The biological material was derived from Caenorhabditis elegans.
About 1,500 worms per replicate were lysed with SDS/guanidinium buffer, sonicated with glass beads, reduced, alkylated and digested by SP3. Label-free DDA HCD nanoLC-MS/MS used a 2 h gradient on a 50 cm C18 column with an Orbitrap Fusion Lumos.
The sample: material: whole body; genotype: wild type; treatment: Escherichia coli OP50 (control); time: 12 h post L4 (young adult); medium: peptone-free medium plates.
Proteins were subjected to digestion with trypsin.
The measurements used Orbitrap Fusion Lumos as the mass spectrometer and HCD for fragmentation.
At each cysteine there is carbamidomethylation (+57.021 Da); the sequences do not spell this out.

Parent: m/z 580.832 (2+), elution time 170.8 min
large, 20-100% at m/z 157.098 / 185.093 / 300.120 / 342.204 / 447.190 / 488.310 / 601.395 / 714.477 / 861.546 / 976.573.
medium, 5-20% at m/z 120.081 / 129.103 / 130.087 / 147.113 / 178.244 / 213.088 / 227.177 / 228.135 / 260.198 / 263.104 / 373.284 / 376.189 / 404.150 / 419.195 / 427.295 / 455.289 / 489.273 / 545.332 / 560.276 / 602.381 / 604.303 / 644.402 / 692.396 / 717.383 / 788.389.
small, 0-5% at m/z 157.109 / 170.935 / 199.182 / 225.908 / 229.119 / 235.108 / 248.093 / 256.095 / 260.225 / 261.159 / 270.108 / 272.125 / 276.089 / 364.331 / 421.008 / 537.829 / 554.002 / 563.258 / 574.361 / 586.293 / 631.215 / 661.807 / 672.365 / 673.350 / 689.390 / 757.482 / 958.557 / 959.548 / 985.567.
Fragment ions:
- y1+, 147.113
- y2+, 260.198
- y3+, 373.284
- y4+, 488.310
- y5+, 601.395
- y6+, 714.477
- y7+, 861.546
- y8+, 976.573
- b2+, 185.093
- b3+, 300.120
- b4+, 447.190
- b5+, 560.276
- b6+, 673.350
- b7+, 788.389
- y1-H2O+, 129.103
- y1-NH3+, 130.087
- y8-H2O+, 958.557
- y8-NH3+, 959.548
- a2+, 157.098
- a3+, 272.125
- a4+, 419.195
- int. LL-CO, 199.182
- int. LL, 227.177
- int. LD, 229.119
- int. DF-CO, 235.108
- int. FL, 261.159
- int. DF, 263.104
- int. LLD, 342.204
- int. DFL, 376.189
- int. LLDL, 455.289
- int. DFLL, 489.273
- F immonium, 120.081
ID: [Delta:H(2)C(2)]-SADFLLDLLK - more likely than not